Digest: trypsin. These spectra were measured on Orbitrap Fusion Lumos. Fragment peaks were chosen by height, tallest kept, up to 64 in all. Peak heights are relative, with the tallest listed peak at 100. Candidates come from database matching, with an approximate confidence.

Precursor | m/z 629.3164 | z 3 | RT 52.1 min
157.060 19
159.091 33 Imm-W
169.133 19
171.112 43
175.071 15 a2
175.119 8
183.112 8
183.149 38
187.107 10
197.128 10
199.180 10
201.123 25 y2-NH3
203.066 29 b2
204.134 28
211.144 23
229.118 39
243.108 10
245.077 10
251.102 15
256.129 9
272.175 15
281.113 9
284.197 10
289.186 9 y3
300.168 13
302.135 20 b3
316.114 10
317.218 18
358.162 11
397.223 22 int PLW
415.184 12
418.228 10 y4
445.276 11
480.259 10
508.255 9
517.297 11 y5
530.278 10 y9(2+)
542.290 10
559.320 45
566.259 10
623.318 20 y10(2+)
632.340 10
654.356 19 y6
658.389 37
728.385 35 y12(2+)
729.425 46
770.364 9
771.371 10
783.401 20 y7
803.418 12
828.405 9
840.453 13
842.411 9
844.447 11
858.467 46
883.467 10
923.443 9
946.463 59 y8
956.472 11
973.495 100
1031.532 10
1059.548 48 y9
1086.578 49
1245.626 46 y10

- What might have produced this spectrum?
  {"SDVEPLWLYEHVEAAK": 0.99}

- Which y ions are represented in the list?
  y3, y4, y5, y6, y7, y8, y9, y10 and y12.

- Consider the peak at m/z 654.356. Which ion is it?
  m/z 654.356, ion y6, the last 6 residues (HVEAAK), charge 1+.

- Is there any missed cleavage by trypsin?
  No, none.

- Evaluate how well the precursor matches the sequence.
  The deviation from the calculated m/z of 629.3159 is +0.8 ppm.